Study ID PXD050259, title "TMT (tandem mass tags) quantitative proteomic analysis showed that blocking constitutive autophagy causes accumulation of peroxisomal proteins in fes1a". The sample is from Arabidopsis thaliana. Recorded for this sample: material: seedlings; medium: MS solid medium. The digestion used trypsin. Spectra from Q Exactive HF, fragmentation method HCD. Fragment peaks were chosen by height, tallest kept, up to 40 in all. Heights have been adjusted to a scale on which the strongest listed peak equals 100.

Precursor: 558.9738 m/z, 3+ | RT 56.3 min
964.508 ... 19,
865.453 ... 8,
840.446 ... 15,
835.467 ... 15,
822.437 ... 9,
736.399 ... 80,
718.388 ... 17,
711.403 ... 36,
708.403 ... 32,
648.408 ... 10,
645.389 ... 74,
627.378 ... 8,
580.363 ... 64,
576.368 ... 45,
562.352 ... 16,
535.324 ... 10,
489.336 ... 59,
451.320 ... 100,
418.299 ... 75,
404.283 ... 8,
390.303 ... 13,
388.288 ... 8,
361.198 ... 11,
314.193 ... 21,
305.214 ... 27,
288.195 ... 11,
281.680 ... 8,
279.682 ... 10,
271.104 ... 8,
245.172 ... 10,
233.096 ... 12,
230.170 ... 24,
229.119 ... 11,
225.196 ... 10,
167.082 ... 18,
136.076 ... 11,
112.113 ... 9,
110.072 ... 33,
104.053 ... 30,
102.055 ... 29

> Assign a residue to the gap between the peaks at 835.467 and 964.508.
With a residue mass of 129.043, glutamate (E) matches the gap of 129.041.

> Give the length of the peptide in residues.
A total of 9 residues.

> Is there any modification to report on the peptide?
Yes, a TMTpro tag on the N-terminus, carbamidomethylation on C4 and a TMTpro tag on K9.

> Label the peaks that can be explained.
{"y1": 451.320, "y2": 580.363, "y3": 711.403, "y4": 840.446, "b1": 418.299, "b2": 489.336, "b3": 576.368, "b4": 736.399, "b5": 835.467, "b6": 964.508, "y2-18": 562.352, "y2-18(2+)": 281.680, "y4-18": 822.437, "b4-18": 718.388, "a1": 390.303, "a4": 708.403, "internal-VE": 229.119, "imm. E": 102.055, "imm. M": 104.053, "tag ion": 305.214}

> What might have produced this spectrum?
[+304.2071]-LASC[+57.0215]VEMEK[+304.2071] (99%)

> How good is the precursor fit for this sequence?
A theoretical m/z of 558.9732 puts the error at +1.1 ppm.